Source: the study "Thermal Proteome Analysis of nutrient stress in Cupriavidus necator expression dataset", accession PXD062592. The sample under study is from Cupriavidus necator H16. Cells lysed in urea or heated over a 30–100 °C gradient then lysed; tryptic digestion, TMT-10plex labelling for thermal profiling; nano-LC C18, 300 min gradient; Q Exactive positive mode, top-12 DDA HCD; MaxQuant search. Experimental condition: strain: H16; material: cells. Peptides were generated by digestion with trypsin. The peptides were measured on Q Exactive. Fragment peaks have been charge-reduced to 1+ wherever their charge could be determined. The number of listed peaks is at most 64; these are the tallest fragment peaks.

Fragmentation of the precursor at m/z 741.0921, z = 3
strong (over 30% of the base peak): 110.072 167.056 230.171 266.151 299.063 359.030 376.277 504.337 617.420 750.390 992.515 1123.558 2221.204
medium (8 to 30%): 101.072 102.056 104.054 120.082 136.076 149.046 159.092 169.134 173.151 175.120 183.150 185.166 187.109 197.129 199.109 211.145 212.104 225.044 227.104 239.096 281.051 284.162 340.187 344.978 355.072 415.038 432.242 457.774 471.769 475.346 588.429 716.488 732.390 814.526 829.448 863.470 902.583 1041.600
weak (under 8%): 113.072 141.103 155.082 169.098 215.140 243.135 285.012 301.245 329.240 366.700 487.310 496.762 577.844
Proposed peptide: [+229.1629]-VYEEIEMPVSVVLQK[+229.1629] (confident, 99%)
Mods: a TMT 6/10/11-plex tag on the N-terminus and a TMT 6/10/11-plex tag on K15
Theoretical neutral mass: 2220.2481 Da
Matched intensity: 47%
Backbone bonds with an ion: 10 of 14
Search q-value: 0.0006
Protein match: DNA polymerase I (polA, Q0K851)
Protein positions: 535-549
Organism: Cupriavidus necator
Precursor neutral mass: 2220.254 Da
Order not fixed by the main ion series: Y2-E4, P8-V9, S10-V11
Peak assignments: 101.072 is imm(Q); 102.056 is imm(E); 104.054 is imm(M); 136.076 is imm(Y); 230.171 is cleaved tag; 266.151 is int(PVS-H2O); 284.162 is int(PVS); 301.245 is a1; 329.240 is b1; 376.277 is y1; 487.310 is y2-NH3; 504.337 is y2; 617.420 is y3; 716.488 is y4; 750.390 is b4; 863.470 is b5; 902.583 is y6; 992.515 is b6; 1123.558 is b7